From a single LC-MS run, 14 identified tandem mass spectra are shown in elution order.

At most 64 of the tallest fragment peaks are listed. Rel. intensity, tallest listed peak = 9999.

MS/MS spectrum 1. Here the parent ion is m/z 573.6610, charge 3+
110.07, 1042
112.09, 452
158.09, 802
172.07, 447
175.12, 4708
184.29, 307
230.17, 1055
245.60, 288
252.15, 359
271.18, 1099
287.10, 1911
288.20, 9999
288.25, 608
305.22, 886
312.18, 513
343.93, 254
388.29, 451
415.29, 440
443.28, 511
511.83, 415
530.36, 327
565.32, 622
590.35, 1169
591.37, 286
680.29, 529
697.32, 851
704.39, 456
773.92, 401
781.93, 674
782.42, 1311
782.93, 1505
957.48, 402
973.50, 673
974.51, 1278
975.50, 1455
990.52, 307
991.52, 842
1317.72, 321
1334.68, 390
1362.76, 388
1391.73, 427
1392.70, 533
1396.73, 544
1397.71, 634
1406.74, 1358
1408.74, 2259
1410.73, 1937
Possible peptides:
1. (tmtpro)-GIDK(tmtpro)PQC(cam)HR (confidence 98%)
PTMs: a TMTpro tag on the N-terminus, a TMTpro tag on K4 and carbamidomethylation on C7
Species: Mus musculus
Marked peaks: 110.07 (imm. H), 112.09 (imm. R-NH3), 158.09 (y1-NH3), 175.12 (y1), 305.22 (tag ion), 312.18 (y2), 511.83 (b4++), 565.32 (y6++), 590.35 (b3), 680.29 (y5-NH3), 697.32 (y5)

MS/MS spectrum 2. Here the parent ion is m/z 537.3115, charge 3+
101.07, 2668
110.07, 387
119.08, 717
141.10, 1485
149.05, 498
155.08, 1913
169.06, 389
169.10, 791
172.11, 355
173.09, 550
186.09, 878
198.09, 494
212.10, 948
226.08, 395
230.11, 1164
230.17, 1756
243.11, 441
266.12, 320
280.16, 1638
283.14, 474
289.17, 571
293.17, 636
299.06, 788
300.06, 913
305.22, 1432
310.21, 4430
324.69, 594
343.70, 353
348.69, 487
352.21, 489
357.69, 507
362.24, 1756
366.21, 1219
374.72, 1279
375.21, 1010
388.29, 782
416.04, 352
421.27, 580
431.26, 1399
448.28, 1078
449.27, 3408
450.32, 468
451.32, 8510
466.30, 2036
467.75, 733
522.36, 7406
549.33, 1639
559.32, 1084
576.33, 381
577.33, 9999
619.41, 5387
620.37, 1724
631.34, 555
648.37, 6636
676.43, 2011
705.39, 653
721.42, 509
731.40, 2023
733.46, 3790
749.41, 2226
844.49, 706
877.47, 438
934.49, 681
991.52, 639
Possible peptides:
1. (tmtpro)-GSQATQGGPAK(tmtpro) (confidence 99%)
PTMs: a TMTpro tag on the N-terminus and a TMTpro tag on K11
Species: Mus musculus
Marked peaks: 101.07 (imm. Q), 141.10 (PA-CO internal), 155.08 (GP internal), 169.10 (PA internal), 173.09 (AT internal), 186.09 (QG internal), 212.10 (GGP internal), 230.11 (TQ internal), 243.11 (QGG internal), 283.14 (GGPA internal), 305.22 (tag ion), 310.21 (y3++), 362.24 (b1), 421.27 (a2), 431.26 (y6++), 449.27 (b2), 451.32 (y1), 522.36 (y2), 549.33 (a3), 559.32 (b3-H2O), 577.33 (b3), 619.41 (y3), 620.37 (a4), 631.34 (b4-NH3), 648.37 (b4), 676.43 (y4), 721.42 (a5), 731.40 (b5-H2O), 733.46 (y5), 749.41 (b5), 844.49 (y6-NH3), 877.47 (b6), 934.49 (b7), 991.52 (b8)

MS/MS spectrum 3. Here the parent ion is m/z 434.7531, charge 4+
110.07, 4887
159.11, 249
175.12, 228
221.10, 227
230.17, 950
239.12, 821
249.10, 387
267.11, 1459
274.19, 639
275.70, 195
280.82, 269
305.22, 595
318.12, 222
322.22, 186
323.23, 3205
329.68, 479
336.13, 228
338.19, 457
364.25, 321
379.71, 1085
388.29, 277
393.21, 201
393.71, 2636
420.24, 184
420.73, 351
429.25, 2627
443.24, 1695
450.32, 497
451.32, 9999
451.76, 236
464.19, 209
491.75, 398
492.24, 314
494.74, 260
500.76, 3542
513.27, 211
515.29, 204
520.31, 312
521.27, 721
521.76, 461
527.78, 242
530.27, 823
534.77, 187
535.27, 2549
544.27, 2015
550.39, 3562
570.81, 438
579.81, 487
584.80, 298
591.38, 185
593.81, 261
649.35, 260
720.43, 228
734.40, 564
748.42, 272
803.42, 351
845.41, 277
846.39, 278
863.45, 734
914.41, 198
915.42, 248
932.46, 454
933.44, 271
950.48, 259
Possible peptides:
1. (tmtpro)-HESQVDSVVK(tmtpro) (confidence 99%)
PTMs: a TMTpro tag on the N-terminus and a TMTpro tag on K10
Species: Mus musculus
Marked peaks: 110.07 (imm. H), 275.70 (y2++), 305.22 (tag ion), 329.68 (b3++), 393.71 (b4++), 443.24 (b5++), 451.32 (y1), 491.75 (b6-H2O++), 492.24 (b6-NH3++), 500.76 (b6++), 535.27 (b7-H2O++), 544.27 (b7++), 550.39 (y2), 584.80 (b8-H2O++), 593.81 (b8++)

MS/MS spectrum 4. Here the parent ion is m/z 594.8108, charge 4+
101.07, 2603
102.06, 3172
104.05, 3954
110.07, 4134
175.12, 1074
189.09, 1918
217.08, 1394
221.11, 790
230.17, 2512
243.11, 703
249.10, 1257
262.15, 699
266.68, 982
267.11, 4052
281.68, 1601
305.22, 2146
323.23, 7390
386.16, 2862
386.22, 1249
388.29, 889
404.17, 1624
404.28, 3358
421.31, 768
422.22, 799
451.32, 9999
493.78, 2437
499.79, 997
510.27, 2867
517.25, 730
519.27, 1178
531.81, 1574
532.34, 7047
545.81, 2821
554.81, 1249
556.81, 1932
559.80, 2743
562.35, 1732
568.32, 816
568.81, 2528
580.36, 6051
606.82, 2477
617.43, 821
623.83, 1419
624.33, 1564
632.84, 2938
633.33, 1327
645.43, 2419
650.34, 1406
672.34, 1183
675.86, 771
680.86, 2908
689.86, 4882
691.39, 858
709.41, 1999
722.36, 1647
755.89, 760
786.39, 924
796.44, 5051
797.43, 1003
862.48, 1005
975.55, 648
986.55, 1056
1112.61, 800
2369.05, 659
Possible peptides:
1. (tmtpro)-EHHLSEVQNMASEEK(tmtpro) (confidence 99%)
PTMs: a TMTpro tag on the N-terminus and a TMTpro tag on K15
Species: Mus musculus
Marked peaks: 101.07 (imm. Q), 102.06 (imm. E), 104.05 (imm. M), 110.07 (imm. H), 189.09 (SE-CO internal), 217.08 (SE internal), 243.11 (QN internal), 281.68 (y2-H2O++), 305.22 (tag ion), 422.22 (b8+++), 451.32 (y1), 510.27 (b6-H2O++), 519.27 (b6++), 559.80 (b7-H2O++), 562.35 (y2-H2O), 568.81 (b7++), 580.36 (y2), 623.83 (b8-H2O++), 624.33 (b8-H2O++ isotope), 632.84 (b8++), 680.86 (b9-H2O++), 689.86 (b9++), 691.39 (y3-H2O), 709.41 (y3), 796.44 (y4)

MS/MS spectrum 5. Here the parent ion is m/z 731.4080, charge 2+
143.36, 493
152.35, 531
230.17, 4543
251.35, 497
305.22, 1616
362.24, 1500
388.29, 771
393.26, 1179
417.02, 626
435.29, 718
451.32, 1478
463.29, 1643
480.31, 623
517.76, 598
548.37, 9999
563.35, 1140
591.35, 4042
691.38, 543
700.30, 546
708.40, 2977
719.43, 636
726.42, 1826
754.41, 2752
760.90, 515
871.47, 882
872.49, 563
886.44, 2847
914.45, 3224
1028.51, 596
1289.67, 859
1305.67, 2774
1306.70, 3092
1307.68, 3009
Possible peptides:
1. (tmtpro)-GTQYC(cam)PK(tmtpro) (confidence 99%)
PTMs: a TMTpro tag on the N-terminus, carbamidomethylation on C5 and a TMTpro tag on K7
Species: Mus musculus
Marked peaks: 305.22 (tag ion), 362.24 (b1), 435.29 (a2), 451.32 (y1), 463.29 (b2), 548.37 (y2), 563.35 (a3), 591.35 (b3), 691.38 (y3-NH3), 708.40 (y3), 726.42 (a4), 754.41 (b4), 871.47 (y4), 886.44 (a5), 914.45 (b5)

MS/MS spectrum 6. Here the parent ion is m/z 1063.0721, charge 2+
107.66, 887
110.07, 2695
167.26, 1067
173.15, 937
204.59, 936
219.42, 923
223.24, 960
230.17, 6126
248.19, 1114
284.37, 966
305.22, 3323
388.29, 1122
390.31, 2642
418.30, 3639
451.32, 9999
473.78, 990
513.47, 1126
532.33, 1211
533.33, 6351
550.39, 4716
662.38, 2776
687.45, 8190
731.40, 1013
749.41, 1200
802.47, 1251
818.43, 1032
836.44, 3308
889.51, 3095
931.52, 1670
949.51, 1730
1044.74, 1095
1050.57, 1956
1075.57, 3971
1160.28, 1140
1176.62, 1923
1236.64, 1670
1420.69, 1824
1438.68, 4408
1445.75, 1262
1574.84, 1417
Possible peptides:
1. (tmtpro)-IDESSLTGESDHVK(tmtpro) (confidence 99%)
PTMs: a TMTpro tag on the N-terminus and a TMTpro tag on K14
Marked peaks: 110.07 (imm. H), 305.22 (tag ion), 390.31 (a1), 418.30 (b1), 451.32 (y1), 533.33 (b2), 550.39 (y2), 662.38 (b3), 687.45 (y3), 731.40 (b4-H2O), 749.41 (b4), 802.47 (y4), 818.43 (b5-H2O), 836.44 (b5), 889.51 (y5), 931.52 (b6-H2O), 949.51 (b6), 1050.57 (b7), 1075.57 (y7), 1176.62 (y8), 1236.64 (b9), 1420.69 (b11-H2O), 1438.68 (b11), 1445.75 (y11-H2O)

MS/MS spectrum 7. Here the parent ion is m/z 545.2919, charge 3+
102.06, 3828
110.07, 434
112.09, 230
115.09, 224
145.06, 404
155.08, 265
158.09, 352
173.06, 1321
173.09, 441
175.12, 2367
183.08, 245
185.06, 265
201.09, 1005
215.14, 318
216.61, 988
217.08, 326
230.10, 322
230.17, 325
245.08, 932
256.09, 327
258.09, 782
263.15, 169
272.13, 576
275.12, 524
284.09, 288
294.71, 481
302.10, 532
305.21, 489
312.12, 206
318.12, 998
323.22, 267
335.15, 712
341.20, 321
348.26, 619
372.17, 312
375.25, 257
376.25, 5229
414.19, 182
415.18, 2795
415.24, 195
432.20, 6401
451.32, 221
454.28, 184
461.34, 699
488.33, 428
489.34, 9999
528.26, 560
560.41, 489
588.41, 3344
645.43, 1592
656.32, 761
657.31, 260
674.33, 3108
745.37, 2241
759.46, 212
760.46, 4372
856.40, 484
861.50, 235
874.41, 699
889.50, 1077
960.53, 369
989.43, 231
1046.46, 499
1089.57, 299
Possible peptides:
1. (tmtpro)-ALVGDEAELPC(cam)R (confidence 99%)
PTMs: a TMTpro tag on the N-terminus and carbamidomethylation on C11
Species: Mus musculus
Marked peaks: 102.06 (imm. E), 112.09 (imm. R-NH3), 145.06 (GD-CO internal), 158.09 (y1-NH3), 173.06 (GD internal), 173.09 (EA-CO internal), 175.12 (y1), 183.08 (EA-H2O internal), 201.09 (EA internal), 216.61 (y3++), 217.08 (DE-CO internal), 230.10 (PC(cam)-CO internal), 245.08 (DE internal), 258.09 (PC(cam) internal), 272.13 (VGD internal), 284.09 (GDE-H2O internal), 302.10 (GDE internal), 305.21 (tag ion), 318.12 (y2-NH3), 335.15 (y2), 348.26 (a1), 376.25 (b1), 414.19 (y3-H2O), 415.18 (y3-NH3), 432.20 (y3), 461.34 (a2), 489.34 (b2), 528.26 (y4-NH3), 560.41 (a3), 588.41 (b3), 645.43 (b4), 656.32 (y5-H2O), 674.33 (y5), 745.37 (y6), 760.46 (b5), 856.40 (y7-H2O), 861.50 (a6), 874.41 (y7), 889.50 (b6), 960.53 (b7), 1046.46 (y9), 1089.57 (b8)

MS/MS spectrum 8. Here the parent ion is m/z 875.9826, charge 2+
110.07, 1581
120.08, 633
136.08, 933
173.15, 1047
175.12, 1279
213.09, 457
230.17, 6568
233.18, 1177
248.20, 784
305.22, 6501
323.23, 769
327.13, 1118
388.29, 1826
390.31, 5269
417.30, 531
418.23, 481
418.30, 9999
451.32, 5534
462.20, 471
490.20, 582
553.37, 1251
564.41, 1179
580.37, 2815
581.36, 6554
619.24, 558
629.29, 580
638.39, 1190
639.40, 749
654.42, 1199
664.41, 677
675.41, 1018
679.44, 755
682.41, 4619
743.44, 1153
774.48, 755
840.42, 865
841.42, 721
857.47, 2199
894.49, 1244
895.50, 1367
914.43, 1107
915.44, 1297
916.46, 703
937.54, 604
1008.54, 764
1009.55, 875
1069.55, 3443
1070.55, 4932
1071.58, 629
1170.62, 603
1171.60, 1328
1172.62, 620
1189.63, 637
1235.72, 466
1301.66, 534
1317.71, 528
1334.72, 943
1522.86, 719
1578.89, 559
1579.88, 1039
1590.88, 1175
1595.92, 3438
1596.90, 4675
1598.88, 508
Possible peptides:
1. (tmtpro)-LYTPDNYEK(tmtpro) (confidence 99%)
PTMs: a TMTpro tag on the N-terminus and a TMTpro tag on K9
Species: Mus musculus
Marked peaks: 136.08 (imm. Y), 213.09 (PD internal), 305.22 (tag ion), 390.31 (a1), 418.30 (b1), 451.32 (y1), 553.37 (a2), 580.37 (y2), 581.36 (b2), 619.24 (PDNYE internal), 654.42 (a3), 682.41 (b3), 743.44 (y3), 857.47 (y4), 894.49 (b5), 895.50 (b5 isotope), 1008.54 (b6), 1009.55 (b6 isotope), 1069.55 (y6), 1171.60 (b7)

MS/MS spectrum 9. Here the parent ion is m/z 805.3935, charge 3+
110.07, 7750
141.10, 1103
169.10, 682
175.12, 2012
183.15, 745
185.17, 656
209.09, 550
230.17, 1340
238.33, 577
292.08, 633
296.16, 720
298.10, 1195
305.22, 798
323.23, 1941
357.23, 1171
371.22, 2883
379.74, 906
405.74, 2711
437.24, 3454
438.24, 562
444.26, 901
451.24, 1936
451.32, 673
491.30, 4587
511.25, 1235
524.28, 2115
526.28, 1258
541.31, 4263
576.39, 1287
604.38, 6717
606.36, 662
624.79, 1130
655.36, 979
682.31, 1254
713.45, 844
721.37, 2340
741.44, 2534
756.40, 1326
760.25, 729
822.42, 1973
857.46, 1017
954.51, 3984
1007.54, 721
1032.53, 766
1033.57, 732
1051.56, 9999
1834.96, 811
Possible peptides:
1. (tmtpro)-WLHC(cam)MTDDPPTTNPPTAR (confidence 99%)
PTMs: a TMTpro tag on the N-terminus and carbamidomethylation on C4
Species: Mus musculus
Marked peaks: 110.07 (imm. H), 175.12 (y1), 292.08 (C(cam)M internal), 296.16 (PPT internal), 298.10 (HC(cam) internal), 305.22 (tag ion), 371.22 (b3++), 444.26 (y4), 451.24 (b4++), 491.30 (b1), 511.25 (PPTTN internal), 524.28 (y5-NH3), 526.28 (y10++), 541.31 (y5), 604.38 (b2), 655.36 (y6), 682.31 (b8++), 741.44 (b3), 756.40 (y7), 857.46 (y8), 954.51 (y9), 1051.56 (y10)

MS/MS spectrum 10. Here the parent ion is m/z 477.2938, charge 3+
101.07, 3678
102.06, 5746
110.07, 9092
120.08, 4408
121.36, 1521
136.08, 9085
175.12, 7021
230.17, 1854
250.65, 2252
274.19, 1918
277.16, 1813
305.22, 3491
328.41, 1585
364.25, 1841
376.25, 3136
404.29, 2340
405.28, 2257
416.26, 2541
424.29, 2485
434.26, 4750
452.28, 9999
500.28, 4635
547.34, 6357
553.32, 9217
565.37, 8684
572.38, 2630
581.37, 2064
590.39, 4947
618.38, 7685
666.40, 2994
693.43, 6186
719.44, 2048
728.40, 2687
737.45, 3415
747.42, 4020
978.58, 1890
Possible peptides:
1. (tmtpro)-FLQAIHQLR (confidence 99%)
PTMs: a TMTpro tag on the N-terminus
Marked peaks: 101.07 (imm. Q), 110.07 (imm. H), 120.08 (imm. F), 175.12 (y1), 277.16 (y4++), 305.22 (tag ion), 416.26 (y3), 424.29 (a1), 452.28 (b1), 553.32 (y4), 565.37 (b2), 666.40 (y5), 693.43 (b3), 737.45 (y6), 978.58 (y8)

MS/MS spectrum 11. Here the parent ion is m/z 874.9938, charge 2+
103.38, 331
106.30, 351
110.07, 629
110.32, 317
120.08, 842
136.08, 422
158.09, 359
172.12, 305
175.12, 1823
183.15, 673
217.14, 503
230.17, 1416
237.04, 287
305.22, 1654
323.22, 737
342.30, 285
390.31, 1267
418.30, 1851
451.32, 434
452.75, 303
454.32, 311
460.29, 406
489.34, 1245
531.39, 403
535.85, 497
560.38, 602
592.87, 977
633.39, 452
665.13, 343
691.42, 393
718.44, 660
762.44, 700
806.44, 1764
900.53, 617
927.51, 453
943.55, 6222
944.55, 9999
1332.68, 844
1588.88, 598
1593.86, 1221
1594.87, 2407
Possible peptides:
1. (tmtpro)-IAAMDPIIC(cam)TALR (confidence 99%)
PTMs: a TMTpro tag on the N-terminus and carbamidomethylation on C9
Species: Mus musculus
Marked peaks: 158.09 (y1-NH3), 175.12 (y1), 305.22 (tag ion), 390.31 (a1), 418.30 (b1), 460.29 (y4), 489.34 (b2), 560.38 (b3), 691.42 (b4), 806.44 (b5), 943.55 (y8)

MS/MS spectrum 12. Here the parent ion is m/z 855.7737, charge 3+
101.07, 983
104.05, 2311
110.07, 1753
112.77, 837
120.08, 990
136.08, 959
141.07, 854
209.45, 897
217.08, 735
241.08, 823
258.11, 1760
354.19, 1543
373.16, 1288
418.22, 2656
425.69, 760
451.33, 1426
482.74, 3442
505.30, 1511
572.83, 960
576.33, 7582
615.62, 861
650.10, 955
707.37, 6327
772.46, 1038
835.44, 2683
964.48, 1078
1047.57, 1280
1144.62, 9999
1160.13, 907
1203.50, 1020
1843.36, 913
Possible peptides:
1. (tmtpro)-AEAMQEASEAVPSGMLSVLGQR (confidence 90%)
PTMs: a TMTpro tag on the N-terminus
Species: Mus musculus
Marked peaks: 101.07 (imm. Q), 104.05 (imm. M), 217.08 (SE internal), 258.11 (QE internal), 373.16 (PSGM internal), 505.30 (b2), 576.33 (b3), 707.37 (b4), 772.46 (y7), 835.44 (b5), 964.48 (b6), 1047.57 (y10), 1144.62 (y11)

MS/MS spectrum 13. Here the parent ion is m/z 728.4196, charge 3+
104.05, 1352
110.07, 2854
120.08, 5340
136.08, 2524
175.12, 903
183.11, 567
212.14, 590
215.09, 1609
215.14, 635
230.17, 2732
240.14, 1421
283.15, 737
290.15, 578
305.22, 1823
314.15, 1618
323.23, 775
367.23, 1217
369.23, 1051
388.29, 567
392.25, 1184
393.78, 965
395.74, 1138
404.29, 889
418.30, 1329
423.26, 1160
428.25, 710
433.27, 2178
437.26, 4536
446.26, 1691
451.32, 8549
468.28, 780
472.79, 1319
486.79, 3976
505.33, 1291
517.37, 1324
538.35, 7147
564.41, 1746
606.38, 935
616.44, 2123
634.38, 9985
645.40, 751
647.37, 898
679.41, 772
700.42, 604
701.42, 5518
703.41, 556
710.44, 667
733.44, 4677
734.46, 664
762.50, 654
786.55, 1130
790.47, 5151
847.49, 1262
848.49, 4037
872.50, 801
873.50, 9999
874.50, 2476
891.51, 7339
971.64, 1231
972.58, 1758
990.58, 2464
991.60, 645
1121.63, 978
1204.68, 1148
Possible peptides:
1. (tmtpro)-SLEVGTVMTLFYSK(tmtpro) (confidence 99%)
PTMs: a TMTpro tag on the N-terminus and a TMTpro tag on K14
Species: Mus musculus
Marked peaks: 104.05 (imm. M), 120.08 (imm. F), 136.08 (imm. Y), 215.14 (TL internal), 305.22 (tag ion), 392.25 (b1), 451.32 (y1), 505.33 (b2), 538.35 (y2), 606.38 (a3), 634.38 (b3), 701.42 (y3), 733.44 (b4), 790.47 (b5), 848.49 (y4), 873.50 (b6-H2O), 891.51 (b6), 972.58 (b7-H2O), 990.58 (b7), 1121.63 (b8)

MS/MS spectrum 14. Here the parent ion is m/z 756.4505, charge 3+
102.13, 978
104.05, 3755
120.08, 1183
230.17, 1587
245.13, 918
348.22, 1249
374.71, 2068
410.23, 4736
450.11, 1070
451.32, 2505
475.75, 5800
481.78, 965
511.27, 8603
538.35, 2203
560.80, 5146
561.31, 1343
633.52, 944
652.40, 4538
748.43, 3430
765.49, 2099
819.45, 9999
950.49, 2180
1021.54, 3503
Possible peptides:
1. (tmtpro)-EISGGAMAVVAVLLNSK(tmtpro) (confidence 99%)
PTMs: a TMTpro tag on the N-terminus and a TMTpro tag on K17
Species: Mus musculus
Marked peaks: 104.05 (imm. M), 451.32 (y1), 538.35 (y2), 652.40 (y3), 748.43 (b5), 765.49 (y4), 819.45 (b6), 950.49 (b7), 1021.54 (b8)

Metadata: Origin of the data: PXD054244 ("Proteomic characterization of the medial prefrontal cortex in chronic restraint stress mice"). The material is from Mus musculus. The sample: material: medial prefrontal cortex. Enzyme used for proteolysis: trypsin. MS instrument: Orbitrap Fusion Lumos.